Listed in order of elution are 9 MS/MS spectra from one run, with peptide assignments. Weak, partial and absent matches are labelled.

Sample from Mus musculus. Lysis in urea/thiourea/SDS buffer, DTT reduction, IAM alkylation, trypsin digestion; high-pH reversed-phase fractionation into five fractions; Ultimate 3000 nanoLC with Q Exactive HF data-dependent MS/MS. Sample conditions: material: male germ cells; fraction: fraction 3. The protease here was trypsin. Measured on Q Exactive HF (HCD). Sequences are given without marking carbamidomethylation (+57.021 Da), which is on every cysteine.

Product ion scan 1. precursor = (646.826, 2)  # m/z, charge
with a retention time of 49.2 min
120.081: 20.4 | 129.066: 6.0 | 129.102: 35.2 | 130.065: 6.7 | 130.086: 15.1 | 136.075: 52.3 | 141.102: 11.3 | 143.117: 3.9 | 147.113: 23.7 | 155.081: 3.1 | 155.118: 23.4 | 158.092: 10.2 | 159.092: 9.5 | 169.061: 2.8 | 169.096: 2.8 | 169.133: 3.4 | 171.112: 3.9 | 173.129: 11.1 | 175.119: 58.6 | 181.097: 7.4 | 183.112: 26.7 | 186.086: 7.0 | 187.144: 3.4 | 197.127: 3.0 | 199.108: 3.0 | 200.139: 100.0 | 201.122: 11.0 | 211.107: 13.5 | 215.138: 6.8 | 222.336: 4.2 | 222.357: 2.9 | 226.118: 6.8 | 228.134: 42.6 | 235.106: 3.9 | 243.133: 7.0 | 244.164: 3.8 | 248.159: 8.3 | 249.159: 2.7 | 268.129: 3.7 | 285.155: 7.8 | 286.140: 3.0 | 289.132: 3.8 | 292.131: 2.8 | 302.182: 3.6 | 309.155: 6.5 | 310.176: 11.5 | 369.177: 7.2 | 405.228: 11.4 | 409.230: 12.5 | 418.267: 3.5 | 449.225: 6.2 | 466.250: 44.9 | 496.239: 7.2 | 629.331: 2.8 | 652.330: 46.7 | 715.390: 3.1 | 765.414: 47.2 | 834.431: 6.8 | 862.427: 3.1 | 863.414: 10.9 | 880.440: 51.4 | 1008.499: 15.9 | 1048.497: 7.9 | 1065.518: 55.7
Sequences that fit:
1) NLGQN(+0.98)LWGPHR (99%)
Bonds covered: 8 of 10
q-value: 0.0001
Measured neutral mass: 1291.637 Da
Marked peaks:
175.119 → y1
409.230 → y3
466.250 → y4
652.330 → y5
765.414 → y6
880.440 → y7
1008.499 → y8
1065.518 → y9
228.134 → b2
285.155 → b3
158.092 → y1-NH3
449.225 → y4-NH3
863.414 → y7-NH3
496.239 → y8-NH3²⁺
1048.497 → y9-NH3
211.107 → b2-NH3
268.129 → b3-NH3
200.139 → a2
143.117 → int LG-CO
155.081 → int GP
171.112 → int LG
186.086 → int GQ
159.092 → Imm-W

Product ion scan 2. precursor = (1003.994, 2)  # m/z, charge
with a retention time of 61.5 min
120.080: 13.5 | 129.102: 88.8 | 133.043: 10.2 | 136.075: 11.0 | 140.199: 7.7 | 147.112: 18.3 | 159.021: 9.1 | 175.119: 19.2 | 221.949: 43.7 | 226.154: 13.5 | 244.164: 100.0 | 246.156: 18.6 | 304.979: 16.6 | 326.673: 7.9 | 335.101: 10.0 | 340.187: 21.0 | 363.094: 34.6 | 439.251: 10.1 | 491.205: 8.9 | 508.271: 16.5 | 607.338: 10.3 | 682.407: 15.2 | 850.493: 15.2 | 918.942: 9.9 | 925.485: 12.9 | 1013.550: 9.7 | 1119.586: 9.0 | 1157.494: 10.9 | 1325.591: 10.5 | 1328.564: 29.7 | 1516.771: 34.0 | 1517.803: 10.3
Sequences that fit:
1) SN(+0.98)CKPSTFAYPAPLEVPK (85%)
Bonds covered: 7 of 17
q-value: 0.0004
Measured neutral mass: 2005.973 Da
Marked peaks:
147.112 → y1
244.164 → y2
682.407 → y6
850.493 → y8
1013.550 → y9
1516.771 → y14
363.094 → b3
1157.494 → b10
1325.591 → b12
129.102 → y1-H2O
226.154 → y2-H2O
607.338 → y11-H2O²⁺
335.101 → a3
340.187 → int PLE
439.251 → int PLEV
508.271 → int PAPLE
120.080 → Imm-F
133.043 → Imm-C(cam)
136.075 → Imm-Y

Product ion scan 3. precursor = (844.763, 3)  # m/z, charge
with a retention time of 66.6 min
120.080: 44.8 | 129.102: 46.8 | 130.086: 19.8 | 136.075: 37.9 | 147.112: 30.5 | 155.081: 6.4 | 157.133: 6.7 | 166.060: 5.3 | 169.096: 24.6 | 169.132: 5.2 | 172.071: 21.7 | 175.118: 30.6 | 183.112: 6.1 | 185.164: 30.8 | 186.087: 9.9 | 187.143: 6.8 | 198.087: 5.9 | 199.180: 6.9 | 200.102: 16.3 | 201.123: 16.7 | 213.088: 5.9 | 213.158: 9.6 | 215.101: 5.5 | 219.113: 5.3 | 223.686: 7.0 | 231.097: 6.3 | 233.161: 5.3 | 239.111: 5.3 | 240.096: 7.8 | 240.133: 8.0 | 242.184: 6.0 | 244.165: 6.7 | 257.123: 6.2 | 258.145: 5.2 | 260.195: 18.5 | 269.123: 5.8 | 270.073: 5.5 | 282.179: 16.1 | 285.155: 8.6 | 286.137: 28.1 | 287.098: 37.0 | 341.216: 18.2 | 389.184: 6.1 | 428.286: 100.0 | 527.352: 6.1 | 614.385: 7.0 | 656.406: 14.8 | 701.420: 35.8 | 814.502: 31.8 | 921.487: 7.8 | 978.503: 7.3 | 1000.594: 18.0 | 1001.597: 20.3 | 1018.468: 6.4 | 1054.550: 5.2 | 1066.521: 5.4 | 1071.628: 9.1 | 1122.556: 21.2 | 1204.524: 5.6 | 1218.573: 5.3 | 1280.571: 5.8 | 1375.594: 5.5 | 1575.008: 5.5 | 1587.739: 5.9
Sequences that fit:
1) VIQNSAECTEAQQASVLSSVPALK at M+2 (90%)
Bonds covered: 11 of 23
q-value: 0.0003
Measured neutral mass: 2531.267 Da (M+2 peak)
Marked peaks:
147.112 → y1
260.195 → y2
428.286 → y4
527.352 → y5
614.385 → y6
701.420 → y7
814.502 → y8
1000.594 → y10
1071.628 → y11
213.158 → b2
341.216 → b3
129.102 → y1-H2O
130.086 → y1-NH3
242.184 → y2-H2O
185.164 → a2
240.133 → int ASV-H2O
258.145 → int ASV
282.179 → int PAL
1001.597 → y10 iso1

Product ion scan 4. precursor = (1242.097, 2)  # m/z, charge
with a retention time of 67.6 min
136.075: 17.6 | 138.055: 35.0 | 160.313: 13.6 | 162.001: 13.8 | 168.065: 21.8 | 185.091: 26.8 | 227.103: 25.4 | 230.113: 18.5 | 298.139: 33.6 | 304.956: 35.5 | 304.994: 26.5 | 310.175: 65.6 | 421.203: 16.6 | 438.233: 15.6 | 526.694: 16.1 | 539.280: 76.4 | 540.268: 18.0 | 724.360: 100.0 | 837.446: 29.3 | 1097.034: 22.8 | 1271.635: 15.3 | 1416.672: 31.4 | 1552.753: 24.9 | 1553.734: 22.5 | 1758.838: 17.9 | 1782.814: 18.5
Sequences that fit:
1) TTSPEALETHGSFTWLGQTQYK at M+1 (90%)
Bonds covered: 9 of 21
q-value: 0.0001
Measured neutral mass: 2482.179 Da (M+1 peak)
Marked peaks:
310.175 → y2
438.233 → y3
539.280 → y4
724.360 → y6
837.446 → y7
1271.635 → y10
1552.753 → y13
1782.814 → y15
1097.034 → y19²⁺
1758.838 → b16
421.203 → y3-NH3
185.091 → b2-H2O
227.103 → int PE
230.113 → int QT
298.139 → int PEA
540.268 → int PEALE
136.075 → Imm-Y

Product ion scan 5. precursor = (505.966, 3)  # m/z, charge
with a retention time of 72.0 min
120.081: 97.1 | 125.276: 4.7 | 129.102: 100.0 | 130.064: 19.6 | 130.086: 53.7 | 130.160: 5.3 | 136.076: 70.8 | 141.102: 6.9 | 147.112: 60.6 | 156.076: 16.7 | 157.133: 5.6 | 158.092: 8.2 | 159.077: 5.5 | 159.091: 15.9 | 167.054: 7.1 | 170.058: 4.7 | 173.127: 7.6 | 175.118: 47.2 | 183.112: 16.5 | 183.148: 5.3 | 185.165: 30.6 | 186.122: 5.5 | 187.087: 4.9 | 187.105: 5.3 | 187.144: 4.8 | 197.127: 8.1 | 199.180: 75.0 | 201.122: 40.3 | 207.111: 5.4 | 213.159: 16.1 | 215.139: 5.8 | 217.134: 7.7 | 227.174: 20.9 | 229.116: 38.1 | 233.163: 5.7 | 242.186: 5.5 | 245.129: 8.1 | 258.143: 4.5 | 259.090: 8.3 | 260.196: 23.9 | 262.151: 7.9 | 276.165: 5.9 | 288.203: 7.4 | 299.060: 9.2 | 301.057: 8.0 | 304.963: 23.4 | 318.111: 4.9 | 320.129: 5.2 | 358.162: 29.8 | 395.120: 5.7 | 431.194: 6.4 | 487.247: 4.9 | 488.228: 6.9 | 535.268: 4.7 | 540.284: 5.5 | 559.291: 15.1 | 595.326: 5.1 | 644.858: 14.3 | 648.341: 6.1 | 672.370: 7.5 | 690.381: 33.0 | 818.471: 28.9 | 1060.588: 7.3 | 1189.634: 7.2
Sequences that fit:
1) LLVEEIKGEMLLK at M+1 (99%)
Bonds covered: 8 of 12
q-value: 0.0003
Measured neutral mass: 1514.876 Da (M+1 peak)
Marked peaks:
147.112 → y1
260.196 → y2
187.144 → y3²⁺
690.381 → y6
818.471 → y7
1060.588 → y9
1189.634 → y10
595.326 → y10²⁺
644.858 → y11²⁺
227.174 → b2
129.102 → y1-H2O
130.086 → y1-NH3
242.186 → y2-H2O
672.370 → y6-H2O
199.180 → a2
318.111 → int GEM
431.194 → int GEML

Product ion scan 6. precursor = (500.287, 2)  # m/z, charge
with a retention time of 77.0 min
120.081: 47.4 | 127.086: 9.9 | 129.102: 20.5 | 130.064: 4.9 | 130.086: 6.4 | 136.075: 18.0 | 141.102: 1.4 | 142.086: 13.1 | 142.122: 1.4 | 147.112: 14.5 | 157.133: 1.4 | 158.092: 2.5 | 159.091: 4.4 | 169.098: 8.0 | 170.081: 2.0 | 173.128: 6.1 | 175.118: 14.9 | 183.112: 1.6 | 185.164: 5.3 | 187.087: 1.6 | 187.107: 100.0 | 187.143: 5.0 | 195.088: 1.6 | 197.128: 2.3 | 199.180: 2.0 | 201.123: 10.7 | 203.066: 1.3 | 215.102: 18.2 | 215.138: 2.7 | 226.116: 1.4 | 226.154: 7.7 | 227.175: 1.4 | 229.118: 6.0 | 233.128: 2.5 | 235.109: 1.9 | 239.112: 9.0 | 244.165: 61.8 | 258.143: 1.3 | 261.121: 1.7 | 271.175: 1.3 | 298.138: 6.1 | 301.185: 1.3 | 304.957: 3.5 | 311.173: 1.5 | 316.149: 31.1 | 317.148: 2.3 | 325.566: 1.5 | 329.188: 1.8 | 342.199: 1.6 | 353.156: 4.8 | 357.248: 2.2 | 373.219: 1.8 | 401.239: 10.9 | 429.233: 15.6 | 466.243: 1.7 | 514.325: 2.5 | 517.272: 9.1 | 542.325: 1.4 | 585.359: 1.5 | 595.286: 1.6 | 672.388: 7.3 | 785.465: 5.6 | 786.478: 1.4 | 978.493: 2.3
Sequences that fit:
1) DVLSN(+0.98)LIPK (98%)
Bonds covered: 6 of 8
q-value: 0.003
Measured neutral mass: 998.559 Da
Marked peaks:
147.112 → y1
244.165 → y2
357.248 → y3
585.359 → y5
672.388 → y6
215.102 → b2
129.102 → y1-H2O
130.086 → y1-NH3
226.154 → y2-H2O
187.107 → a2
298.138 → int LSN(+0.98)-H2O
316.149 → int LSN(+0.98)
342.199 → int N(+0.98)LI
429.233 → int LSN(+0.98)L

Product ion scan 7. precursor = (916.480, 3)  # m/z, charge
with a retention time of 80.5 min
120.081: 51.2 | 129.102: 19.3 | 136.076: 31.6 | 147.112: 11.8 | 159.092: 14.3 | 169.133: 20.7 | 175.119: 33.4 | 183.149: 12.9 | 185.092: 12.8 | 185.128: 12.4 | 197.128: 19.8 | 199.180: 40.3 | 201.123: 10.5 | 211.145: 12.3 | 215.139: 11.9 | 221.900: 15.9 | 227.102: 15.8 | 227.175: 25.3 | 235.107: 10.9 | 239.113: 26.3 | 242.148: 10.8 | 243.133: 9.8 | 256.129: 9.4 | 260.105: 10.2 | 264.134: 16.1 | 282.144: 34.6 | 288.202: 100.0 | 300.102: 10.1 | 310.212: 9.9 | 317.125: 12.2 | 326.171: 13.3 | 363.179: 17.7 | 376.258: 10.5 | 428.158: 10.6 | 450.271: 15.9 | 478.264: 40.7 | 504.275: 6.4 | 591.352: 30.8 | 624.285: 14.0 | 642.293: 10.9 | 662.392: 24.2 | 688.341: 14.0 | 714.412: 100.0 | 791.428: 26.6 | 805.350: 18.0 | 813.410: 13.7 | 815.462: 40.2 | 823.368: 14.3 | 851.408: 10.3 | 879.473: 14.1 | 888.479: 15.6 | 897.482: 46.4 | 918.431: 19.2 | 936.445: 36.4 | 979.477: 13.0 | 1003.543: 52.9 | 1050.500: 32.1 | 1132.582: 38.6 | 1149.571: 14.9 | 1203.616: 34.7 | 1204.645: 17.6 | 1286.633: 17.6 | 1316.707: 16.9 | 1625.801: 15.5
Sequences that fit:
1) EGMQLTYLP(+15.99)PSPVLAESTTPITDIR at M+2 (30%)
2) EGMQLTYLPP(+15.99)SPVLAESTTPITDIR at M+2 (30%)
3) EGMQLTYLPPSP(+15.99)VLAESTTPITDIR at M+2 (30%)
The site of the modification is ambiguous.
Measured neutral mass: 2746.418 Da (M+2 peak)
Marked peaks (top candidate):
175.119 → y1
288.202 → y2
504.275 → y4
714.412 → y6
815.462 → y7
1003.543 → y9
1132.582 → y10
1203.616 → y11
1316.707 → y12
823.368 → b7
936.445 → b8
791.428 → y15-H2O²⁺
300.102 → b3-H2O
428.158 → b4-H2O
642.293 → b6-H2O
805.350 → b7-H2O
918.431 → b8-H2O
169.133 → int PV-CO
183.149 → int PI-CO
185.092 → int PS
185.128 → int LA
197.128 → int PV
211.145 → int PI
215.139 → int LT
242.148 → int QL
260.105 → int MQ
264.134 → int PSP-H2O
282.144 → int PSP
310.212 → int PVL
317.125 → int GMQ
136.076 → Imm-Y

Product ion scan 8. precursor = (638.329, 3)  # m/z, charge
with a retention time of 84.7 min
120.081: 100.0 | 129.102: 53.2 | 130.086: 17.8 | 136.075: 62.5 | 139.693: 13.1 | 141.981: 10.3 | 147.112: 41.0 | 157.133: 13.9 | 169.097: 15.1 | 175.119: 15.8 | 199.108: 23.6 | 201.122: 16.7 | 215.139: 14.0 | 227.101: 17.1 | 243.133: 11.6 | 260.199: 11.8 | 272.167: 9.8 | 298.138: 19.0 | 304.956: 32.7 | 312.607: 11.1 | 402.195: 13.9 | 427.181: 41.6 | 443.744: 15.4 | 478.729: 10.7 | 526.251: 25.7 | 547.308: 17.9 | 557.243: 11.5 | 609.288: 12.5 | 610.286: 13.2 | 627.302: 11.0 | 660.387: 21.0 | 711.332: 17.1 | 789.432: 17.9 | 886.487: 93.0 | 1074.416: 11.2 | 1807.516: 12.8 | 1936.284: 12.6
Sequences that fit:
1) LASFYEMAIPELESAIK at M+1 (90%)
Bonds covered: 7 of 16
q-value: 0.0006
Measured neutral mass: 1911.965 Da (M+1 peak)
Marked peaks:
147.112 → y1
260.199 → y2
547.308 → y5
660.387 → y6
789.432 → y7
886.487 → y8
443.744 → y8²⁺
711.332 → b6
129.102 → y1-H2O
130.086 → y1-NH3
201.122 → y4-NH3²⁺
157.133 → a2
199.108 → int PE-CO
215.139 → int EL-CO
227.101 → int PE
243.133 → int EL
120.081 → Imm-F
136.075 → Imm-Y

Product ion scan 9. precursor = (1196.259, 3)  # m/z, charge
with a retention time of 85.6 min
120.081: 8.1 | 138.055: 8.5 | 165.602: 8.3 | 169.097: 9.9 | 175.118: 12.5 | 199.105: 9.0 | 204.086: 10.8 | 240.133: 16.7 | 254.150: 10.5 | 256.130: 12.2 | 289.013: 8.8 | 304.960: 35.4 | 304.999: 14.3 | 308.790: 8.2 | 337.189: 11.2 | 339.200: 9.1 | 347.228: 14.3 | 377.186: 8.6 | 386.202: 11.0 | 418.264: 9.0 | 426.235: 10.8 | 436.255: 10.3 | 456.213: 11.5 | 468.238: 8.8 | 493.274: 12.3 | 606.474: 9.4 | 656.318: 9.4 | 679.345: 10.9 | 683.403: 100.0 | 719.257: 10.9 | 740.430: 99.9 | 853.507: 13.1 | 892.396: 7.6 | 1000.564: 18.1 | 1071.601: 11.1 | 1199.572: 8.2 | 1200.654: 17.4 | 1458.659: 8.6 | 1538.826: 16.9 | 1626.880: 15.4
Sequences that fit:
1) ASLNPFDEDDLSSPTEGAISPAAVEAFLGPPAAVTK at M+2 (90%)
Bonds covered: 10 of 35
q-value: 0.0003
Measured neutral mass: 3585.755 Da (M+2 peak)
Marked peaks:
347.228 → y3
418.264 → y4
683.403 → y7
740.430 → y8
853.507 → y9
1000.564 → y10
1071.601 → y11
1200.654 → y12
1538.826 → y16
386.202 → b4
165.602 → y3-NH3²⁺
254.150 → b3-H2O
169.097 → int PA
199.105 → int PT
240.133 → int PAA
256.130 → int SPA
339.200 → int PAAV
436.255 → int PPAAV
120.081 → Imm-F